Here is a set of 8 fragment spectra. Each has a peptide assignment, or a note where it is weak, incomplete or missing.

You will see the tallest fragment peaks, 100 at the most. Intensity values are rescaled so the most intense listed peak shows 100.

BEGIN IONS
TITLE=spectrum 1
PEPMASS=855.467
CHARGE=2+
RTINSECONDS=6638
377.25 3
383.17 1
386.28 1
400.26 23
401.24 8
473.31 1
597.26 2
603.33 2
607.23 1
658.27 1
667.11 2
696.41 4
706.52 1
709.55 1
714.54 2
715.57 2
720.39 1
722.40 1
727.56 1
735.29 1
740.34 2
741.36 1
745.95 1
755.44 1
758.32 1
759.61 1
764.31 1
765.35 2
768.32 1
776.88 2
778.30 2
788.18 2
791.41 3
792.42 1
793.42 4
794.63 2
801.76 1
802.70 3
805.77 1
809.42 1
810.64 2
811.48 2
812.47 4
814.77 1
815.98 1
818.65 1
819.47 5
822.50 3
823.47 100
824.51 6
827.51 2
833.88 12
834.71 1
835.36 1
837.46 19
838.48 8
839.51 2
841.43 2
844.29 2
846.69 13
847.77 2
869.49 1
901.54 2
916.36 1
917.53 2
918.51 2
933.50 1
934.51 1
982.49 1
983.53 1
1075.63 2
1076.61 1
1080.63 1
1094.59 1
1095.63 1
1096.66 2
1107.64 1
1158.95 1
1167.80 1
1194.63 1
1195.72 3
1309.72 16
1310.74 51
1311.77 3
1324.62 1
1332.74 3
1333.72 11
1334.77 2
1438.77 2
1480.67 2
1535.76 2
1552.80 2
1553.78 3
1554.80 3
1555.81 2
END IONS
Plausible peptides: {"[TMT6plex]-FPEHELIVDPQR as its M+1 isotope": "98%"}
Matched intensity: 39%
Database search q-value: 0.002
From protein: Hypoxia up-regulated protein 1 (Hyou1, Q9JKR6)
Fragment assignments:
- b1, 377.25
- y3, 400.26
- y3 13C, 401.24
- b3, 603.33
- y7-H2O, 822.50
- y7-NH3, 823.47
- y7-NH3 13C, 824.51
- b9, 1309.72
- y11, 1332.74

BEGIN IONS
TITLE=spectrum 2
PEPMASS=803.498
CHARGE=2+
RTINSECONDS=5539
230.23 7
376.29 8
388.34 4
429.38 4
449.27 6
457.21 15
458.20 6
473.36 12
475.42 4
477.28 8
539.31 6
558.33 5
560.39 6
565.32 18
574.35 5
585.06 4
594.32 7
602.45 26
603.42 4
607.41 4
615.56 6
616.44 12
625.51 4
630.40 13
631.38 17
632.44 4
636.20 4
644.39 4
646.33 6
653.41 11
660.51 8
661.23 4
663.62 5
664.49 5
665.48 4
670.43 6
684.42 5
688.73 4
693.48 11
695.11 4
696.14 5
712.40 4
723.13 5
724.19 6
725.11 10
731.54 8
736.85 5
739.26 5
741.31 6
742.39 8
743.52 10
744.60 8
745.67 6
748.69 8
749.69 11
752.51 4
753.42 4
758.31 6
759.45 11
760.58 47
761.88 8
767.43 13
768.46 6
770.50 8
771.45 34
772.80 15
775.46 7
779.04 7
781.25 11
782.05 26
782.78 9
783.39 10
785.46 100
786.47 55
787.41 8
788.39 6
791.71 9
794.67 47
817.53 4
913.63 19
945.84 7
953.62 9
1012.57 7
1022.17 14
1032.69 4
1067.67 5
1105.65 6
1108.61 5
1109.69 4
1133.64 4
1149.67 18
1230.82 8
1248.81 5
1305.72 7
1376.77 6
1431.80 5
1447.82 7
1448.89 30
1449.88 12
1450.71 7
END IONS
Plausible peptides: {"K[TMT6plex]VHVIFNYK[TMT6plex]": "80%"}
Fragment assignments:
- y1, 376.29
- a2, 429.38
- b2 or y5^2, 457.21
- y2, 539.31
- b3, 594.32
- y3, 653.41
- b4, 693.48
- y4-NH3, 783.39
- prec-H2O^2, 794.67
- y5, 913.63
- b6, 953.62
- y6, 1012.57
- b7, 1067.67
- y7, 1149.67
- y8, 1248.81

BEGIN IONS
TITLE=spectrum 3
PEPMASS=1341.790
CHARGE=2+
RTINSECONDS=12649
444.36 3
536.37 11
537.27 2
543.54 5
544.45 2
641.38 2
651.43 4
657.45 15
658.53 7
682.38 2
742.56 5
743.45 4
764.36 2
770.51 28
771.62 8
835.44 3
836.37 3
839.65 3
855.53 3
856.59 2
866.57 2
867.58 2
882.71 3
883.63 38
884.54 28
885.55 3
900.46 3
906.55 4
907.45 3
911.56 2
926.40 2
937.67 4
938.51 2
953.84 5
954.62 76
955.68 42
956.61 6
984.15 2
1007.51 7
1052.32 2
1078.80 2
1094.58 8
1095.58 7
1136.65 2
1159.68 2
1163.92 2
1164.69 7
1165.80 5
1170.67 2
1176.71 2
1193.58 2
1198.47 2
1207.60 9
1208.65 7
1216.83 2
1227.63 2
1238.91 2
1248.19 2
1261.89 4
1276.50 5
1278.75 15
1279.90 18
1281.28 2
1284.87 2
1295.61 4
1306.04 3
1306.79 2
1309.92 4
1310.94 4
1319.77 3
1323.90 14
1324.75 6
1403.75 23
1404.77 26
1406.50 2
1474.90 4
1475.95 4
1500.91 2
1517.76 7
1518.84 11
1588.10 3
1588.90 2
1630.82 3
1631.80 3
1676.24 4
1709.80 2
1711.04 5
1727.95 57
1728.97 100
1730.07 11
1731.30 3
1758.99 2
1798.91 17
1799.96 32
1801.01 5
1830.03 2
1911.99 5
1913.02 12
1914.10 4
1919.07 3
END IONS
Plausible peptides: {"[TMT6plex]-TLVNLLAPLNPVLSTAALDC[Carbamidomethyl]K[TMT6plex] as its M+1 isotope": "80%", "[TMT6plex]-TLVN[Deamidated]LLAPLNPVLSTAALDC[Carbamidomethyl]K[TMT6plex]": "15%"}
From protein: Large ribosomal subunit protein mL65 (Mrps30, Q9D0G0)
Fragment assignments (best match):
- b2, 444.36
- y2, 536.37
- y2 13C, 537.27
- y3, 651.43
- b4, 657.45
- b4 13C, 658.53
- a5, 742.56
- y4, 764.36
- b5, 770.51
- b5 13C, 771.62
- y5, 835.44
- b6-NH3, 866.57
- b6, 883.63
- y6, 906.55
- b7-NH3, 937.67
- b7-NH3 13C, 938.51
- b7, 954.62
- b7 13C, 955.68
- y7, 1007.51
- y8, 1094.58
- y8 13C, 1095.58
- b9, 1164.69
- b9 13C, 1165.80
- y9, 1207.60
- y9 13C, 1208.65
- b10-NH3, 1261.89
- b10, 1278.75
- y11, 1403.75
- b12, 1474.90
- b12 13C, 1475.95
- y12, 1517.76
- b13, 1588.10
- b13 13C, 1588.90
- y13, 1630.82
- y13 13C, 1631.80
- y14, 1727.95
- y15, 1798.91
- y16, 1911.99

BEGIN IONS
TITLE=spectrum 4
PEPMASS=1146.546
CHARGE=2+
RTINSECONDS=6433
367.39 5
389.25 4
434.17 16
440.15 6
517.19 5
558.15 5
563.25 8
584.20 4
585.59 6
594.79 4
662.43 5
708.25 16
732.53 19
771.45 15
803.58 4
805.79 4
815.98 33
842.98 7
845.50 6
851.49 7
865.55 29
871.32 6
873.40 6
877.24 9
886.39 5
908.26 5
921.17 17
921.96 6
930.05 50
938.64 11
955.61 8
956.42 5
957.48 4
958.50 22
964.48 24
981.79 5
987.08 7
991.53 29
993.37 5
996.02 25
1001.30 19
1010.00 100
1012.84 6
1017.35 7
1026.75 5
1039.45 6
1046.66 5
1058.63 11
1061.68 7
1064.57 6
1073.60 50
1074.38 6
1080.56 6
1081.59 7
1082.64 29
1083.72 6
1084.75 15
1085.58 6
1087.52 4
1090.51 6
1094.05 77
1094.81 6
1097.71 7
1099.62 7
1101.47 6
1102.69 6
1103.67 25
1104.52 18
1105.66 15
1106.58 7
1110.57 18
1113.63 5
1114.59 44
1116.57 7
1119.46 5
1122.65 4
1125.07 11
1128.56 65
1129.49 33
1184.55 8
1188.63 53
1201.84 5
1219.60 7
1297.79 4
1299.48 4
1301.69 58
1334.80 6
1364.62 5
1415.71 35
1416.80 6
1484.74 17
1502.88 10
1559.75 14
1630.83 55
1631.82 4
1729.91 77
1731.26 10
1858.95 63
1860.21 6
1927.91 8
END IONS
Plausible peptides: {"[TMT6plex]-HPH[Oxidation]DIIDDINSGAVEC[Carbamidomethyl]PAS": "60%", "[TMT6plex]-H[Oxidation]PHDIIDDINSGAVEC[Carbamidomethyl]PAS": "10%"}
Fragment assignments (best match):
- b1, 367.39
- y4, 434.17
- y5, 563.25
- y6, 662.43
- b4, 732.53
- b12-H2O^2, 771.45
- b13^2, 815.98
- b5, 845.50
- b14^2, 865.55
- y9, 877.24
- b15-H2O^2, 921.17
- b15^2, 930.05
- b6, 958.50
- y10, 991.53
- b16^2, 1010.00
- b17^2, 1058.63
- b7, 1073.60
- y11-NH3, 1087.52
- b18^2, 1094.05
- y11, 1104.52
- y11 13C, 1105.66
- b8, 1188.63
- y12, 1219.60
- b9, 1301.69
- b10, 1415.71
- b10 13C, 1416.80
- b11-H2O, 1484.74
- b11, 1502.88
- b12, 1559.75
- b13, 1630.83
- b13 13C, 1631.82
- b14, 1729.91
- b15, 1858.95

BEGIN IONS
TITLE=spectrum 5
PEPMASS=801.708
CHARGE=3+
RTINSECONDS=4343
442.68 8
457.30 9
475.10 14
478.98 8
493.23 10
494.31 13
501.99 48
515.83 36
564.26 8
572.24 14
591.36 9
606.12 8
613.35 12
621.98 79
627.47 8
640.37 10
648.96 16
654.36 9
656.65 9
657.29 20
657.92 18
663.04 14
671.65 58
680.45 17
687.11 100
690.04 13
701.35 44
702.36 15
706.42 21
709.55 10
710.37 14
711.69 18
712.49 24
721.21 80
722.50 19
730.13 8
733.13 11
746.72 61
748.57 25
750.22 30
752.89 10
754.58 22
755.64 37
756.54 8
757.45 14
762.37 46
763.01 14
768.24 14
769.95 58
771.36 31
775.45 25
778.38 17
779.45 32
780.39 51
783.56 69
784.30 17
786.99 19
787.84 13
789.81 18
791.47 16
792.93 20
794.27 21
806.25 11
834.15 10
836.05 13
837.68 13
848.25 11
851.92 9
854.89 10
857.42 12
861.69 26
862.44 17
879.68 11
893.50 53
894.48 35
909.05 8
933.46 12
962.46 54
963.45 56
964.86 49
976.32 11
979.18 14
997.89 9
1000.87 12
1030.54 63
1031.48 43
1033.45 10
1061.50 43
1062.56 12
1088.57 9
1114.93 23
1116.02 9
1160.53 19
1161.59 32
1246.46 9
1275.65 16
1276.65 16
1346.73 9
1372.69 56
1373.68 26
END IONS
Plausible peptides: {"[TMT6plex]-YQQEDHPDVVTC[Carbamidomethyl]PEHYR as its M+1 isotope": "99%"}
Matched intensity: 41%
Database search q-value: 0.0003
From protein: Tripartite motif-containing protein 59 (Trim59, Q922Y2)
Fragment assignments:
- y3-H2O, 457.30
- b6^2, 515.83
- b8^2, 621.98
- b9^2, 671.65
- y11^2, 687.11
- y5, 701.35
- y5 13C, 702.36
- b10^2, 721.21
- y12^2, 755.64
- b11^2, 771.36
- b4, 778.38
- b5, 893.50
- b5 13C, 894.48
- y7, 962.46
- b14^2, 964.86
- b6, 1030.54
- b6 13C, 1031.48
- y8, 1061.50
- y8 13C, 1062.56
- y9, 1160.53
- y10, 1275.65
- y11, 1372.69
- y11 13C, 1373.68

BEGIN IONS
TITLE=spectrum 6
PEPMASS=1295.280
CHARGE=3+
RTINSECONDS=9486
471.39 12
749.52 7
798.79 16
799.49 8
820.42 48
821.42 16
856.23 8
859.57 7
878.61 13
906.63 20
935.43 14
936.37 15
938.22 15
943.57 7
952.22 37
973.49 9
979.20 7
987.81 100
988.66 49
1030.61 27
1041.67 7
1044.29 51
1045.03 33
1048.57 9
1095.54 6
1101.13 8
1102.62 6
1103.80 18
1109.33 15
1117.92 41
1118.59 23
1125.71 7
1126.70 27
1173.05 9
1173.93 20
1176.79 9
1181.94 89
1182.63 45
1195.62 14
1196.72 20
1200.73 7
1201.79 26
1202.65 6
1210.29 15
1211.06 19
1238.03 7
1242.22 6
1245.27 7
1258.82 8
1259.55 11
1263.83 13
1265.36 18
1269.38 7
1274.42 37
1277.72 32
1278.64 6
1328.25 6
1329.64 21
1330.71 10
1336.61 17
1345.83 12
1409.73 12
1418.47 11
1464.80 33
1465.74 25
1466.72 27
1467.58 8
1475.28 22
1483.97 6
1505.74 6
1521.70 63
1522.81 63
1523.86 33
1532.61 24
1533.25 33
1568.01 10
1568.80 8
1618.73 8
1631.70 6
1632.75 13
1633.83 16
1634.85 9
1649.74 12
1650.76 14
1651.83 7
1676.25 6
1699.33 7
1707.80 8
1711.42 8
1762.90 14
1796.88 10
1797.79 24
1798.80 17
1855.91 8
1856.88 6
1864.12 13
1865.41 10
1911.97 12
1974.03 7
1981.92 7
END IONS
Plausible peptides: {"[TMT6plex]-LQPTGSQC[Carbamidomethyl]VEHEC[Carbamidomethyl]FALFQGPATFLDASQAC[Carbamidomethyl]QR as its M+1 isotope": "55%", "[TMT6plex]-LQPTGSQ[Deamidated]C[Carbamidomethyl]VEHEC[Carbamidomethyl]FALFQGPATFLDASQAC[Carbamidomethyl]QR": "30%", "[TMT6plex]-LQ[Deamidated]PTGSQC[Carbamidomethyl]VEHEC[Carbamidomethyl]FALFQGPATFLDASQAC[Carbamidomethyl]QR": "10%", "[TMT6plex]-LQPTGSQC[Carbamidomethyl]VEHEC[Carbamidomethyl]FALFQ[Deamidated]GPATFLDASQAC[Carbamidomethyl]QR": "5%"}
Fragment assignments (best match):
- b2, 471.39
- y6, 749.52
- b12^2, 798.79
- y7, 820.42
- y7 13C, 821.42
- b13^2, 878.61
- y8, 935.43
- b14^2, 952.22
- b15^2, 987.81
- b16^2, 1044.29
- y9, 1048.57
- b17^2, 1117.92
- b18^2, 1181.94
- b9-H2O, 1182.63
- y10, 1195.62
- b9, 1200.73
- b19^2, 1210.29
- b20^2, 1258.82
- y22^2, 1277.72
- b10, 1329.64
- b10 13C, 1330.71
- b23^2, 1418.47
- y13, 1464.80
- y13 13C, 1465.74
- b11, 1466.72
- b11 13C, 1467.58
- y14, 1521.70
- y14 13C, 1522.81
- b25^2, 1532.61
- b26^2, 1568.01
- y15-H2O, 1631.70
- y15-NH3, 1632.75
- y15, 1649.74
- y15 13C, 1650.76
- y16, 1796.88
- b15, 1974.03

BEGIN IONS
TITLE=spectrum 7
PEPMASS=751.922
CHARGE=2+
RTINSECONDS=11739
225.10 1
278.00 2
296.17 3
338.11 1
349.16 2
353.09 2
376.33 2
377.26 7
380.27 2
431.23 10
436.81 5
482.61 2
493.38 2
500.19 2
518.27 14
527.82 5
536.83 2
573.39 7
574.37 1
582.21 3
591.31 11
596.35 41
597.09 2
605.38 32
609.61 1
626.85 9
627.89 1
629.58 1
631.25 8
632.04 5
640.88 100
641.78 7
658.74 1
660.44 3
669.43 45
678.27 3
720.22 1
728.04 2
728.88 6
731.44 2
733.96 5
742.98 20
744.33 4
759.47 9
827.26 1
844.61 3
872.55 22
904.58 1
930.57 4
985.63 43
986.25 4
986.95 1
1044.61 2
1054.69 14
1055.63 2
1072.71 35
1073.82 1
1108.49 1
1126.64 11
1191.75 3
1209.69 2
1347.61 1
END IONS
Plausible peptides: {"[TMT6plex]-FPVWIISHAGF": "99%"}
Matched intensity: 80%
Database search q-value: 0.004
From protein: Lipid droplet-associated hydrolase (Ldah, Q8BVA5)
Fragment assignments:
- b1, 377.26
- y4, 431.23
- y5, 518.27
- b3, 573.39
- b3 13C, 574.37
- b8-H2O^2, 596.35
- b8^2, 605.38
- y6, 631.25
- b9^2, 640.88
- b10^2, 669.43
- a4, 731.44
- prec-H2O^2, 742.98
- y7, 744.33
- b4, 759.47
- a5, 844.61
- b5, 872.55
- y8, 930.57
- b6, 985.63
- b7-H2O, 1054.69
- b7-H2O 13C, 1055.63
- b7, 1072.71
- b7 13C, 1073.82
- y10, 1126.64
- b8-H2O, 1191.75
- b8, 1209.69

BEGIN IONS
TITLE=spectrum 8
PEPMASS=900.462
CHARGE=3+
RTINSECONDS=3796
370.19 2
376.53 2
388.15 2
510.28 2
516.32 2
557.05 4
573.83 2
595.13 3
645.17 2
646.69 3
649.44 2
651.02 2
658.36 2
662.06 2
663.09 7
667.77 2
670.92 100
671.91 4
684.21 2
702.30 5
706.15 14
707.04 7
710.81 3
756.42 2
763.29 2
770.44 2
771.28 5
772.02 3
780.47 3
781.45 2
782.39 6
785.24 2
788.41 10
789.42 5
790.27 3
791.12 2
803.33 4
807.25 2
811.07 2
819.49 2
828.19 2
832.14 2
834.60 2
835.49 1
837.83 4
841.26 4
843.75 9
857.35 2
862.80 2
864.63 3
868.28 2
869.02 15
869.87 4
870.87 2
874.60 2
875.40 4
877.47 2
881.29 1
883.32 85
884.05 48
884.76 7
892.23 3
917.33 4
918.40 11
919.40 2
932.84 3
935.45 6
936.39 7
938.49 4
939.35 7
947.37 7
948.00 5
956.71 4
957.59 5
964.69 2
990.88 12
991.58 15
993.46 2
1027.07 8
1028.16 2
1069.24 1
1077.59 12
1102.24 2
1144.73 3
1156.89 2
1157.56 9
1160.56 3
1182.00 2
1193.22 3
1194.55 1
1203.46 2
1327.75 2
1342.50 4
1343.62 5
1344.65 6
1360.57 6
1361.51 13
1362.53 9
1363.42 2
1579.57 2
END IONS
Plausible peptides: {"ATSGAC[Carbamidomethyl]TASQPQEAPPK[TMT6plex]PAEDK[TMT6plex]": "99%"}
Matched intensity: 27%
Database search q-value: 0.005
From protein: Putative lipid scramblase CLPTM1 (Clptm1, Q8VBZ3)
Fragment assignments:
- b5-H2O, 370.19
- b8-H2O, 702.30
- y9^2, 706.15
- y5, 788.41
- b9, 807.25
- y11^2, 834.60
- y12^2, 883.32
- b10-H2O, 917.33
- b10-NH3, 918.40
- b10-NH3 13C, 919.40
- b10, 935.45
- b17^2, 956.71
- y14^2, 990.88
- b12, 1160.56
- b14, 1360.57

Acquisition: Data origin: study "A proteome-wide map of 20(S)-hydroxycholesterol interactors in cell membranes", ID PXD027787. The sample under study is from Mus musculus. Conditions of this sample: strain: NIH3T3; material: cell lysate; extract: biotinylated 20(S)-hydroxycholesterol probe pulldown; method: TMT6plex labelling, real-time search. The digesting enzyme was trypsin. These are CID spectra. Fragment masses are of low resolution, good to about 0.5 m/z.